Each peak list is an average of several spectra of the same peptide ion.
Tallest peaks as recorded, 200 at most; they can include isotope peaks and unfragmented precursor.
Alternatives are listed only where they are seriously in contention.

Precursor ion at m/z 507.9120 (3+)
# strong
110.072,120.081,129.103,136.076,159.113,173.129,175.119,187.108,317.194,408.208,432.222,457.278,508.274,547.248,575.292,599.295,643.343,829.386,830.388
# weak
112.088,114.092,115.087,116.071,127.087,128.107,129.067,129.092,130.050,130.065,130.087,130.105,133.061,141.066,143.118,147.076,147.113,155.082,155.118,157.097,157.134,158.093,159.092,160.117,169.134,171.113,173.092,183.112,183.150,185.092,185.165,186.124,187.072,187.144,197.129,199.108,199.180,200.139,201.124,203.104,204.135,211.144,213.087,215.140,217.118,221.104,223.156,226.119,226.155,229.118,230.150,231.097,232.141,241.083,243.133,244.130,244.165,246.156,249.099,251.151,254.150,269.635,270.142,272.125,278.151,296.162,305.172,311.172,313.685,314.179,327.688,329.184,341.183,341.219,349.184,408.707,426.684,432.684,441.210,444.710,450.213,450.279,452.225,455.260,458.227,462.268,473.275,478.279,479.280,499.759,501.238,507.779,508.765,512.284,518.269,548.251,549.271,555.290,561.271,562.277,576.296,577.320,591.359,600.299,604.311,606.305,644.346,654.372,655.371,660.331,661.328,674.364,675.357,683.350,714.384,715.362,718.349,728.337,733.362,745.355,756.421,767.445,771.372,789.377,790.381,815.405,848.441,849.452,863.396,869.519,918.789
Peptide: SGKVTMEELDDAAR - high, 90%
Modifications: none
Explained intensity: 12%
Bond coverage: 9 of 13
What each peak is: 112.088 -> immonium R-NH3, 158.093 -> y1-NH3, 175.119 -> y1, 246.156 -> y2, 317.194 -> y3, 432.222 -> y4, 455.260 -> b5-H2O, 473.275 -> b5, 547.248 -> y5, 548.251 -> y5 13C, 604.311 -> b6, 660.331 -> y6, 661.328 -> y6 13C, 733.362 -> b7, 771.372 -> y7-H2O, 789.377 -> y7, 790.381 -> y7 13C

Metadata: The specimen is from Escherichia coli. The fragments were produced by HCD.